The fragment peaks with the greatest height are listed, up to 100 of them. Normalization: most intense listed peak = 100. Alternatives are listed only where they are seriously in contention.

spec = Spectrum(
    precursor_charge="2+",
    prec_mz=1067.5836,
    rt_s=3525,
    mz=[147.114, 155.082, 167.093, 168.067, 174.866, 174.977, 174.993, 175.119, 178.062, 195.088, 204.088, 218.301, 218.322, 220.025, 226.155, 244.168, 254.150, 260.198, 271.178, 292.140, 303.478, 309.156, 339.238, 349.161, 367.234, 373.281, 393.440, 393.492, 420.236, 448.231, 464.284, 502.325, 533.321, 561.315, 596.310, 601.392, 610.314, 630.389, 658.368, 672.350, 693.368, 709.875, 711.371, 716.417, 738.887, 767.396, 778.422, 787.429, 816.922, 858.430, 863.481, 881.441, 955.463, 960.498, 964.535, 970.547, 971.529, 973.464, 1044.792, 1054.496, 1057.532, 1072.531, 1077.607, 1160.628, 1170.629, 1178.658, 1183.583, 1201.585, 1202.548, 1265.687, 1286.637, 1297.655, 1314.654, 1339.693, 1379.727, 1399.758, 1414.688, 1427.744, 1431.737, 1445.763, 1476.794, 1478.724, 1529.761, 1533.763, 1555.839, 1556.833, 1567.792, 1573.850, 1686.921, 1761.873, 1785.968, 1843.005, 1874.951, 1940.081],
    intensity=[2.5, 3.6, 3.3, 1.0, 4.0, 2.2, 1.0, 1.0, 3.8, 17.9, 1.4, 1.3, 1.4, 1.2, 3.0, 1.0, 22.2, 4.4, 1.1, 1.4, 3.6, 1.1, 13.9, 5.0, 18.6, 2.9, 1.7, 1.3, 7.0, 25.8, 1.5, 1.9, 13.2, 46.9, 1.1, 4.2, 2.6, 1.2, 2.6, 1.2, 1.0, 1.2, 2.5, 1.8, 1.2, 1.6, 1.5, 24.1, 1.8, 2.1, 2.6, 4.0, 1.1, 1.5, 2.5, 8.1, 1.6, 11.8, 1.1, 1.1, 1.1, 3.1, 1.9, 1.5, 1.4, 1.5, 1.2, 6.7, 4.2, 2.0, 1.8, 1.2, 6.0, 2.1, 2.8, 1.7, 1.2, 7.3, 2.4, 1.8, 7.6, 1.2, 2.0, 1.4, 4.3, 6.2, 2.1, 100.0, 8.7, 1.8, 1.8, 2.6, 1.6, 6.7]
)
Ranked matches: {"GHPGVIPPNSTLTFDVELLK": "secure"}
Modifications: none
Elemental formula: C98H156N24O29
Calculated mass: 2133.1470 Da
Precursor mass error: +2.6 ppm
Share of listed intensity explained: 76%
Backbone bonds with an ion: 18 of 19
Taxon: Drosophila melanogaster
Measured neutral mass: 2133.153 Da
Order not fixed by the main ion series: G1-H2
Peak annotations: 147.114 y1, 155.082 PG internal, 167.093 a2, 195.088 b2, 254.150 PGV internal, 260.198 y2, 292.140 b3, 309.156 PPN internal, 349.161 b4, 367.234 PGVI internal, 373.281 y3, 420.236 a5, 448.231 b5, 464.284 PGVIP internal, 502.325 y4, 533.321 a6, 561.315 b6, 601.392 y5, 658.368 b7, 709.875 b14^2, 716.417 y6, 738.887 y13^2, 767.396 b15^2, 778.422 y14-H2O^2, 787.429 y14^2, 816.922 b16^2, 863.481 y7, 881.441 b17^2, 964.535 y8, 970.547 y18^2, 1057.532 b11, 1077.607 y9, 1170.629 b12, 1178.658 y10, 1265.687 y11, 1379.727 y12, 1476.794 y13, 1533.763 b15, 1555.839 y14-H2O, 1556.833 y14-NH3, 1573.850 y14, 1686.921 y15, 1761.873 b17, 1785.968 y16, 1843.005 y17, 1874.951 b18, 1940.081 y18

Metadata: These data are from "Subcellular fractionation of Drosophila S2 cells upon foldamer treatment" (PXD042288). The sample was sourced from Drosophila melanogaster. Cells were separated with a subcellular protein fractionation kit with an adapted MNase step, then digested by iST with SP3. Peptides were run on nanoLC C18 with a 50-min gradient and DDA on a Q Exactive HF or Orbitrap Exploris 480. Sample details: material: cultured cells; medium: Schneider's Drosophila medium; time: 48 h. The protease here was trypsin. Instrument: Q Exactive HF, HCD.